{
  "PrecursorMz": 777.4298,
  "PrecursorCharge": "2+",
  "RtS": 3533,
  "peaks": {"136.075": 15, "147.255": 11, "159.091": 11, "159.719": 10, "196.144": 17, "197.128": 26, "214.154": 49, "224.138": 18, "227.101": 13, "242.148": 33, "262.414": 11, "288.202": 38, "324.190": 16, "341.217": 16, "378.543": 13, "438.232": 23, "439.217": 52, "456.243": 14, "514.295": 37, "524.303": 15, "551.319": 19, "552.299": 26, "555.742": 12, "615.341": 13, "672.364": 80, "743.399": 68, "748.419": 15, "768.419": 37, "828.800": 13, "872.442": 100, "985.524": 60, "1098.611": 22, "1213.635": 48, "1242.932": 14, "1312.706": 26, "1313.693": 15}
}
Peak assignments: 288.202 y2; 514.295 y4; 615.341 y5; 672.364 y6; 743.399 y7; 872.442 y8; 985.524 y9; 1098.611 y10; 1213.635 y11; 1312.706 y12; 242.148 b2; 341.217 b3; 456.243 b4; 224.138 b2-H2O; 324.190 b3-NH3; 438.232 b4-H2O; 439.217 b4-NH3; 551.319 b5-H2O; 552.299 b5-NH3; 214.154 a2; 768.419 prec-H2O(2+); 227.101 int. PE
Shortlist:
1. QLVDLLEAGTPELR (confidence 99%)
Mods: none; Theoretical neutral mass: 1552.8461 Da; Error: -0.7 ppm; Share of listed intensity explained: 80%; Cleavages seen: 10 of 13; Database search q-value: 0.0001; Source protein: Hydrogenase expression/formation protein HypD (MSMEI_2218, I7FIS4); Measured neutral mass: 1552.845 Da

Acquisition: Organism of origin: Mycolicibacterium smegmatis. Experimental condition: material: cells; genotype: ApeB-FLAG; treatment: anhydrotetracycline induction; dose: 10 ng/mL anhydrotetracycline; time: stationary phase (24 h); medium: Middlebrook 7H9 with 0.2% glycerol and 0.05% Tween 80; extract: anti-FLAG immunoprecipitation eluate. Digest: trypsin. Spectra were recorded on Orbitrap Fusion Lumos using HCD fragmentation.